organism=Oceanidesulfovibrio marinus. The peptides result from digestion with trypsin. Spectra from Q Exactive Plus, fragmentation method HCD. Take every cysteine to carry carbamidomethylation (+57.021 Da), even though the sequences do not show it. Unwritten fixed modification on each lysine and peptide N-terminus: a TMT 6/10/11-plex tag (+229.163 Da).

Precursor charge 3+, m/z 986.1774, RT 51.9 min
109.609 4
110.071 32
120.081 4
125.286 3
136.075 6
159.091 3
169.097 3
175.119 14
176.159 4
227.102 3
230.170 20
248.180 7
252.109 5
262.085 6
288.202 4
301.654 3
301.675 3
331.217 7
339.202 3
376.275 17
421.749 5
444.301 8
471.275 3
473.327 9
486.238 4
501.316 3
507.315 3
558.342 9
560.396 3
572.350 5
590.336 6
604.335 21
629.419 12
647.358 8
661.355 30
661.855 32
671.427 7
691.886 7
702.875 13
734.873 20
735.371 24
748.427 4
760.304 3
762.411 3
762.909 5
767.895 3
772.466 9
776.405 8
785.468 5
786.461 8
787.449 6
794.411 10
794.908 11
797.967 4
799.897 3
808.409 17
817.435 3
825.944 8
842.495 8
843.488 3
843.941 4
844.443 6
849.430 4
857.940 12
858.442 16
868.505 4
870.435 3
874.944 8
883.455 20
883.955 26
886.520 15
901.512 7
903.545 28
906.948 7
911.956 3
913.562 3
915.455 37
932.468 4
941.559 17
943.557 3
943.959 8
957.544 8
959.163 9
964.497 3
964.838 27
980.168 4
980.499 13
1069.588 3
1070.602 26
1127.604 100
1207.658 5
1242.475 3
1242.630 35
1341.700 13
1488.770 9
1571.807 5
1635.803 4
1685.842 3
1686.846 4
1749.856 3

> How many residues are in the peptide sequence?
Peptide length = 24 residues.

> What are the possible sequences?
TLNINGVEHNM[Oxidation]FVDPEESLANVLR
ID confidence: very high
Other possibilities: n/a

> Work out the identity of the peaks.
| m/z | ion |
|---|---|
| 110.071 | immonium H |
| 120.081 | immonium F |
| 175.119 | y1 |
| 227.102 | internal PE |
| 230.170 | cleaved tag |
| 252.109 | internal HN |
| 262.085 | internal NM[Oxidation] |
| 288.202 | y2 |
| 331.217 | b1 |
| 444.301 | b2 |
| 501.316 | y4 |
| 558.342 | b3 |
| 572.350 | y5 |
| 604.335 | b9^2 |
| 661.355 | b10^2 |
| 661.855 | b10^2 M+1 |
| 671.427 | b4 |
| 734.873 | b11^2 |
| 735.371 | b11^2 M+1 |
| 772.466 | y7 |
| 785.468 | b5 |
| 799.897 | b12-NH3^2 |
| 808.409 | b12^2 |
| 842.495 | b6 |
| 849.430 | b13-NH3^2 |
| 857.940 | b13^2 |
| 858.442 | b13^2 M+1 |
| 901.512 | y8 |
| 906.948 | b14-NH3^2 |
| 911.956 | y16-CH4SO^2 |
| 913.562 | a7 |
| 915.455 | b14^2 |
| 941.559 | b7 |
| 943.959 | y16^2 |
| 964.838 | prec-CH4SO^3 |
| 980.168 | prec-H2O^3 |
| 980.499 | prec-NH3^3 |
| 1070.602 | b8 |
| 1127.604 | y10 |
| 1207.658 | b9 |
| 1242.630 | y11 |
| 1341.700 | y12 |
| 1488.770 | y13 |
| 1571.807 | y14-CH4SO |
| 1635.803 | y14 |
| 1685.842 | y15-CH4SO |
| 1686.846 | y15-CH4SO M+1 |
| 1749.856 | y15 |

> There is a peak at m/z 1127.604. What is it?
The peak at m/z 1127.604 is assigned to y10, which represents the last 10 residues (PEESLANVLR), charge 1+.

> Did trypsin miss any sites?
No missed sites.

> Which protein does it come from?
2Fe-2S iron-sulfur cluster binding domain-containing protein (E8L03_11880, A0ABX6NH41), residues 5 to 28 (other genes whose proteins hold it: 1).

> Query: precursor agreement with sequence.
Theory gives m/z 986.1727; the error is then +4.8 ppm.